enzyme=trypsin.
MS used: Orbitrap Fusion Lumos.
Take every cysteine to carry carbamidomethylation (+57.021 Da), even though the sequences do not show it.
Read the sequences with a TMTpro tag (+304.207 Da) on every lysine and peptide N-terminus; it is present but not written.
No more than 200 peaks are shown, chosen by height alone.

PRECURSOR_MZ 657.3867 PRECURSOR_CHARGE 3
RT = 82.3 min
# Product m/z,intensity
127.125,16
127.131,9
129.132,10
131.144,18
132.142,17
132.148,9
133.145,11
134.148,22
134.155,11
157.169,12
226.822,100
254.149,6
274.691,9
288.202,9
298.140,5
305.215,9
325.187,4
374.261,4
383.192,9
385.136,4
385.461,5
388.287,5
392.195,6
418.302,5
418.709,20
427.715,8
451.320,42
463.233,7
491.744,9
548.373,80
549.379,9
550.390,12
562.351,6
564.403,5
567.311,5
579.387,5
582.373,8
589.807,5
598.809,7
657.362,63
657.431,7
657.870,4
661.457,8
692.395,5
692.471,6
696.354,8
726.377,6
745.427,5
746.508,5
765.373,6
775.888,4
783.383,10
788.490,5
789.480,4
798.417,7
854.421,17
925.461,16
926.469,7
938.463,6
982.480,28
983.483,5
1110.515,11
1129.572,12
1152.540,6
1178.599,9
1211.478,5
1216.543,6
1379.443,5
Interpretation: N(deam)FESAAGLTIIPK
Estimated confidence: very high
Molecular formula: C78[13C]14H150N16[15N]4O26
Calculated mass: 1969.1381 Da
Mass error: +0.1 ppm
Backbone bonds with an ion: 9 of 12
Protein match: ABC-type Dipeptide transport protein, periplasmic (dppA, Q6MQU9)
Position in protein: 160-172
Protein's organism: Bdellovibrio bacteriovorus
Observed mass: 1969.138 Da
Order not shown by the fragments: N1-F2, L8-I10
Peak assignments:
* 127.125 = tag reporter
* 127.131 = tag reporter
* 129.132 = tag reporter
* 131.144 = tag reporter
* 132.142 = tag reporter
* 132.148 = tag reporter
* 133.145 = tag reporter
* 134.148 = tag reporter
* 134.155 = tag reporter
* 274.691 = y_2++
* 305.215 = whole tag
* 451.320 = y_1
* 548.373 = y_2
* 549.379 = y_2 isotope
* 567.311 = b_2
* 661.457 = y_3
* 696.354 = b_3
* 765.373 = b_4-H2O
* 783.383 = b_4
* 854.421 = b_5
* 925.461 = b_6
* 926.469 = b_6 isotope
* 982.480 = b_7
* 983.483 = b_7 isotope
* 1178.599 = b_9-H2O